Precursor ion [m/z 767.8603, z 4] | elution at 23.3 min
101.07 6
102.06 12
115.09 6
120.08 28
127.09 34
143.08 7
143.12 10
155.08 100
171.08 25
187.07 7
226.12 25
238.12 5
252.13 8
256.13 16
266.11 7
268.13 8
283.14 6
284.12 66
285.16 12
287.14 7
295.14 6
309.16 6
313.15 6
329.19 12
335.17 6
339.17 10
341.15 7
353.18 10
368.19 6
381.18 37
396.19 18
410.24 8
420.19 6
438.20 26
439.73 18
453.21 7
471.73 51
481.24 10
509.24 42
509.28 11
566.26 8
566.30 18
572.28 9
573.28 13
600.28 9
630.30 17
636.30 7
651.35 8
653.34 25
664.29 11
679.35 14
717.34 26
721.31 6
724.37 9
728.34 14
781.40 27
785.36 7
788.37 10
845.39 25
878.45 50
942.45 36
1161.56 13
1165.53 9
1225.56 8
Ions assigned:
ion	m/z
y3	329.19
y5	573.28
y5++	287.14
y6	630.30
y7	717.34
y8	788.37
y9	845.39
y10	942.45
y10++	471.73
y13	1225.56
b8	679.35
y5-CH4SO	509.28
y6-CH4SO	566.30
y7-CH4SO	653.34
y8-CH4SO	724.37
y9-CH4SO	781.40
y10-CH4SO	878.45
y10-CH4SO++	439.73
y13-CH4SO	1161.56
a2	143.12
a8	651.35
internal-PGA	226.12
internal-GPP	252.13
internal-PGE-H2O	266.11
internal-P(+15.99)GP	268.13
internal-GPQ	283.14
internal-PGE	284.12
internal-GPPG	309.16
internal-PGAS	313.15
internal-PP(+15.99)GA	339.17
internal-GEPG	341.15
internal-P(+15.99)GPP(+15.99)	381.18
internal-P(+15.99)GPQ	396.19
internal-P(+15.99)GPP(+15.99)G	438.20
internal-P(+15.99)GPQG	453.21
internal-P(+15.99)GPP(+15.99)GA	509.24
internal-P(+15.99)GPQGF	600.28
Imm-Q	101.07
Imm-E	102.06
Imm-F	120.08
Assignment: GLP(+15.99)GPP(+15.99)GAP(+15.99)GPQGFQGPPGEPGEPGASGPM(+15.99)GPR
Certainty: less likely
Alternative assignments: GLP(+15.99)GPP(+15.99)GAPGPQGFQGPP(+15.99)GEPGEPGASGP(+15.99)MGPR, less likely; GLP(+15.99)GPP(+15.99)GAP(+15.99)GPQGFQGPPGEPGEPGASGP(+15.99)MGPR, less likely
The peaks do not settle the modification site.
Measured neutral mass: 3067.412 Da

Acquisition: This sample is of Homo sapiens origin. Proteolysis: trypsin. Instrument = Q Exactive.